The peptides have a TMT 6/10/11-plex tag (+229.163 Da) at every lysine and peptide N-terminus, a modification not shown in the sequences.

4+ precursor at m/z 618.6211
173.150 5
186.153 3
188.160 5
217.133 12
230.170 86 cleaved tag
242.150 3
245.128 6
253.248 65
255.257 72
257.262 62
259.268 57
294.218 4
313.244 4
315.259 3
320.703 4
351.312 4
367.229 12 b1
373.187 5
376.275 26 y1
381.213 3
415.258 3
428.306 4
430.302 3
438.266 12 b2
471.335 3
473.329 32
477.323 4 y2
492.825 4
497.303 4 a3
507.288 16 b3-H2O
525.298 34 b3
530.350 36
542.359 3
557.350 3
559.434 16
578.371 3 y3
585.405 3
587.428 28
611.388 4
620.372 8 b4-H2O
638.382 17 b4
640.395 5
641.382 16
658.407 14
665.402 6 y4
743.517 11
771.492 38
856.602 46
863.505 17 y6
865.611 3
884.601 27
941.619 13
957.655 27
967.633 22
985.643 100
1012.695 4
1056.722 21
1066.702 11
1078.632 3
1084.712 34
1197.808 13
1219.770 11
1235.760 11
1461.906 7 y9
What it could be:
* HASIPFQLQKPTSTTK	probable, 90%
Theoretical neutral mass: 2470.4516 Da
Bonds covered: 10 of 15
From protein: Protein disulfide-isomerase (KIW84_076133, A0A9D4VVN5)
Position in protein: 545-560
Species: Pisum sativum
Precursor neutral mass: 2470.455 Da
Stretches of unproven order: P5-Q7, L8-K10, P11-T12

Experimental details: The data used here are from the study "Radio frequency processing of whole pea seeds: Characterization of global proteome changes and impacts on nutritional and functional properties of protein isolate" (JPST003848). The biological source of the sample is Lathyrus oleraceus subsp. oleraceus. Recorded for this sample: material: seed protein isolate. Proteins were proteolysed with trypsin. Recorded on Q Exactive.